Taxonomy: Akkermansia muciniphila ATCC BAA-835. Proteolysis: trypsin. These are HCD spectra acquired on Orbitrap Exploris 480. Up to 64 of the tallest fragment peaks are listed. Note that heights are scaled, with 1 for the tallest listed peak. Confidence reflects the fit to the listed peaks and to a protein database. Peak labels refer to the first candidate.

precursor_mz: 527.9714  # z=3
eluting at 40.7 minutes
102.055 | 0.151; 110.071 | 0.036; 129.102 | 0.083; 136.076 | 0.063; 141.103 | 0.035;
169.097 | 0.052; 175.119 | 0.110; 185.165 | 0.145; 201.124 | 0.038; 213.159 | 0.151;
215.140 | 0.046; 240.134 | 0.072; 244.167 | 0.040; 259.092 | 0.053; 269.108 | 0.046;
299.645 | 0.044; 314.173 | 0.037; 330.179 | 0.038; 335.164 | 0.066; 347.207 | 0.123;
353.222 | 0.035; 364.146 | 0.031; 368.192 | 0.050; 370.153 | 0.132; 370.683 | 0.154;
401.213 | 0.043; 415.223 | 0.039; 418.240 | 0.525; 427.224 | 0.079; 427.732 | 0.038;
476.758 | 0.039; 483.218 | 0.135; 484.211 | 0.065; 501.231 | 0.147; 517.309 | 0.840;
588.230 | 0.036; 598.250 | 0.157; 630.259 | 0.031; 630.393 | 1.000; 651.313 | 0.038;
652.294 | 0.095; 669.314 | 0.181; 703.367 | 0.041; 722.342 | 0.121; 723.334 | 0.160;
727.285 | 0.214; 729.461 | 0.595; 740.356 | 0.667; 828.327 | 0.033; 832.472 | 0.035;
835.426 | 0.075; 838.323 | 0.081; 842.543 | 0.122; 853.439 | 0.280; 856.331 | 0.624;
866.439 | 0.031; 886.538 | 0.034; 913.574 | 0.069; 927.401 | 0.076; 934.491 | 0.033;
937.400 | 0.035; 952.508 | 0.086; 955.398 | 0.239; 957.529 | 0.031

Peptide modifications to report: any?
No.

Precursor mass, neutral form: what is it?
1580.892 Da, which is the difference m/z − 1.00728 multiplied by 3.

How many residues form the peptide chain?
16 residues long.

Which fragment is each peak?
mz,ion
175.119,y1
347.207,y3
418.240,y4
517.309,y5
630.393,y6
729.461,y7
842.543,y8
913.574,y9
501.231,b5
669.314,b7
740.356,b8
853.439,b9
952.508,b10
330.179,y3-NH3
401.213,y4-NH3
368.192,b4-H2O
483.218,b5-H2O
651.313,b7-H2O
652.294,b7-NH3
722.342,b8-H2O
723.334,b8-NH3
835.426,b9-H2O
934.491,b10-H2O
141.103,int(PA-CO)
169.097,int(PA)
185.165,int(IV-CO)
213.159,int(IV)
240.134,int(PAA)

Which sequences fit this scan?
QSGLDPAAIVIVATAR - secure

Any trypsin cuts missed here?
None were missed.

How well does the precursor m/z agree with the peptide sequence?
Calculated m/z: 527.9701; error: +2.4 ppm.

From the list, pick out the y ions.
y1, y3, y4, y5, y6, y7, y8 and y9.

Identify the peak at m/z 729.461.
The peak at m/z 729.461 comes from y7, that is, the last 7 residues (VIVATAR), charge 1+.